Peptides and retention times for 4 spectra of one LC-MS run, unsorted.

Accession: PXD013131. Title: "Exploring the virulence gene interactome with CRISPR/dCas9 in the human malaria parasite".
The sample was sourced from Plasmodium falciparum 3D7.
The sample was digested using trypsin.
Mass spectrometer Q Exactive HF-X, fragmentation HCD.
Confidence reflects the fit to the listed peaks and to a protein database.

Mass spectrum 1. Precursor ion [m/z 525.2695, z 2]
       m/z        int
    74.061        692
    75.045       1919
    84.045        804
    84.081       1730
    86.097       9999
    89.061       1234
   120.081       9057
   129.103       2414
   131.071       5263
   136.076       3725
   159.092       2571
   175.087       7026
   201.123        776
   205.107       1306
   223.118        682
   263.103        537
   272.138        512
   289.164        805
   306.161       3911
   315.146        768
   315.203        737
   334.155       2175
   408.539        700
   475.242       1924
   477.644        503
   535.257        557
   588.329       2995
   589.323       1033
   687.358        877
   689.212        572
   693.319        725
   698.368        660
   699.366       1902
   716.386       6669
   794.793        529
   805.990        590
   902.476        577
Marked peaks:
mz,ion
289.164,y2+ +NR
475.242,y3+ +W
588.329,y4+ +L
716.386,y5+ +Q
902.476,y6+ +W
334.155,b2+ +FW
272.138,y2-NH3+
699.366,y5-NH3+
306.161,a2+
315.146,WQ internal
84.045,immonium Q-NH3
86.097,immonium L/I
120.081,immonium F
159.092,immonium W
Best candidate: FWQLWNR (secure)
RT (min): 68.2

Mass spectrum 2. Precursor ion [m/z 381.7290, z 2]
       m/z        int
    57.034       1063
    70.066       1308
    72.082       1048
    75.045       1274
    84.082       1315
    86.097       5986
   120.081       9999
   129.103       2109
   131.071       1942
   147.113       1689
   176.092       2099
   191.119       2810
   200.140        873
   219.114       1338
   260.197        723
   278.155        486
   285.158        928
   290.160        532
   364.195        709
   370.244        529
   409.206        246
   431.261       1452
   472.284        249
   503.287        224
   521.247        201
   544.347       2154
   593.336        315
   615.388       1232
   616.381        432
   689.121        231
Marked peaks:
mz,ion
147.113,y1+ +K
260.197,y2+ +I
431.261,y4+ +GN
544.347,y5+ +I
615.388,y6+ +A
219.114,b2+ +FA
129.103,y1-H2O+
191.119,a2+
285.158,IGN internal
84.082,immonium K-NH3
86.097,immonium L/I
120.081,immonium F
Best candidate: FAIGNIK (secure)
RT (min): 42.8

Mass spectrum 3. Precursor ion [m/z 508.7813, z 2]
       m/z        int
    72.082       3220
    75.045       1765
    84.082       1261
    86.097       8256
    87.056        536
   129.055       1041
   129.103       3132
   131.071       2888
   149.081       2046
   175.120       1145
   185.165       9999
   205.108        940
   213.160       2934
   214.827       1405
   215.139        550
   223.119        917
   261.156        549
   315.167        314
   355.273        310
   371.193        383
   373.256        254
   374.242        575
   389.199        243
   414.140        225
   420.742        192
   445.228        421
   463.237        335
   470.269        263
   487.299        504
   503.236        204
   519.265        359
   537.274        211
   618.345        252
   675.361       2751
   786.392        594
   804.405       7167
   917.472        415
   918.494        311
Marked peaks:
mz,ion
175.120,y1+ +R
373.256,y3+ +VV
487.299,y4+ +N
618.345,y5+ +M
675.361,y6+ +G
804.405,y7+ +E
213.160,b2+ +VI
470.269,y4-NH3+
786.392,y7-H2O+
185.165,a2+
72.082,immonium V
86.097,immonium L/I
87.056,immonium N
Best candidate: VIEGMNVVR (secure)
RT (min): 41.1

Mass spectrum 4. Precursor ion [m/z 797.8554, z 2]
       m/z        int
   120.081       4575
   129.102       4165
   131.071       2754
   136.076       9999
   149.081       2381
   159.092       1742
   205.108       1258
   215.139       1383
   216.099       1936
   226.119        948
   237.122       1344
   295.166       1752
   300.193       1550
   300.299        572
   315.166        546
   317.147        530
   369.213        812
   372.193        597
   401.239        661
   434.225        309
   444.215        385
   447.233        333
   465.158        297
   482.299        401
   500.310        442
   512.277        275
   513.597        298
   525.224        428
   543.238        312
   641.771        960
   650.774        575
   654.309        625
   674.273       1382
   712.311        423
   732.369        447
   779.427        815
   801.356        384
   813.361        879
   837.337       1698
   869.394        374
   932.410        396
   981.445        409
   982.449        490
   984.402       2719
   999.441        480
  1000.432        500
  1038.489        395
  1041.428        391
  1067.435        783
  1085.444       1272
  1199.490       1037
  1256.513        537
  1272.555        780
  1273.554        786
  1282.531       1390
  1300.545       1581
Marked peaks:
mz,ion
295.166,y2+ +YI
654.309,y10++
444.215,b4+
674.273,b6+ +DD
837.337,b7+ +Y
984.402,b8+ +F
1085.444,b9+ +T
543.238,b9++
1199.490,b10+ +N
1300.545,b11+ +T
650.774,b11++
1067.435,b9-H2O+
1282.531,b11-H2O+
641.771,b11-H2O++
1272.555,a11+
216.099,TN internal
317.147,TNT internal
120.081,immonium F
136.076,immonium Y
1273.554,a11+ isotope
Best candidate: SAERDDYFTNTYI (secure)
RT (min): 63.4